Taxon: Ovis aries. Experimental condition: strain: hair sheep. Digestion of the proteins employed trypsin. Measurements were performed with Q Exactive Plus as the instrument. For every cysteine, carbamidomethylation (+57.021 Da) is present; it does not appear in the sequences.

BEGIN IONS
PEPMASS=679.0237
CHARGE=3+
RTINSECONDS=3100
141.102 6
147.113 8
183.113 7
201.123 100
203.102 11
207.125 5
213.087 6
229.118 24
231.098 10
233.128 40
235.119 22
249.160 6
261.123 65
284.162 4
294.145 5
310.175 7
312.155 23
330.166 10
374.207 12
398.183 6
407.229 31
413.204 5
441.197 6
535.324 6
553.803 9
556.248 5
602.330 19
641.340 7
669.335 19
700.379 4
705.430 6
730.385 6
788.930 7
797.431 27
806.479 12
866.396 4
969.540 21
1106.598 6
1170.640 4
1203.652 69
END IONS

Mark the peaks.
  147.11 y1 +K
  310.18 y2 +Y
  407.23 y3 +P
  535.32 y4 +K
  705.43 y6 +GL
  806.48 y7 +T
  969.54 y8 +Y
  1106.60 y9 +H
  553.80 y9 2+
  1203.65 y10 +P
  602.33 y10 2+
  788.93 y13 2+ +PYI
  229.12 b2 +DL
  330.17 b3 +T
  312.16 b3-H2O
  441.20 b4-H2O
  201.12 a2
  203.10 TE-CO internal
  207.13 PH-CO internal
  213.09 TE-H2O internal
  231.10 TE internal
  233.13 PY-CO internal
  235.12 PH internal
  261.12 PY internal
  374.21 PYI internal
  398.18 PHY internal
  556.25 PHYTG internal
  669.34 PHYTGL internal

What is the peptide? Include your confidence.
DLTEPYIPHYTGLKPYK
ID confidence: near certain

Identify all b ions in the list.
b2 and b3.

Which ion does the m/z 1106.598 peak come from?
The annotation at m/z 1106.598 is y9, which stands for the last 9 residues (HYTGLKPYK), charge 1+.

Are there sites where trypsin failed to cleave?
None.